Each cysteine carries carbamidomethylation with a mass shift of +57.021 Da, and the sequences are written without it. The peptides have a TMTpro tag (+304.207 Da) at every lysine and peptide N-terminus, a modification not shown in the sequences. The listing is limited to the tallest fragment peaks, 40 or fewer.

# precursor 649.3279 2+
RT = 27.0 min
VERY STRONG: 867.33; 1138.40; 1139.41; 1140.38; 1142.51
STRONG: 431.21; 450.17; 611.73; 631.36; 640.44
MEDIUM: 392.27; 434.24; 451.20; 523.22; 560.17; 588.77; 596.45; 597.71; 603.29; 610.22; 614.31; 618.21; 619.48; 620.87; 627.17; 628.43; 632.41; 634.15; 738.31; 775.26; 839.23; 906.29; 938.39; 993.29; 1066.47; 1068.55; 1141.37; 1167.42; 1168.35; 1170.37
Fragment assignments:
431.21	y4
560.17	y5
775.26	y7
906.29	y8
392.27	b1
523.22	b2
610.22	b3
738.31	b4
867.33	b5
938.39	b6
1066.47	b7
611.73	b8++
640.44	parent-H2O++
First choice: SMSQEAQRG
Confidence in the match: confident
Modified residues: only the fixed ones
Chemical formula: C45[13C]7H89N15[15N]2O19S
Backbone bonds with an ion: 8 of 8
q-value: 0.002
Protein match: Telethonin (TCAP, O15273)
Protein positions: 159-167
Species: Homo sapiens
Residues whose order the peaks leave open: none

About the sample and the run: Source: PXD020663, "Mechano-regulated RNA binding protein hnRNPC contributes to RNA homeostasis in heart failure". The sample was prepared from Homo sapiens. Proteins were digested with trypsin. How were the spectra acquired? On Orbitrap Fusion Lumos, using CID. The fragment scans are low resolution (about ±0.5 m/z).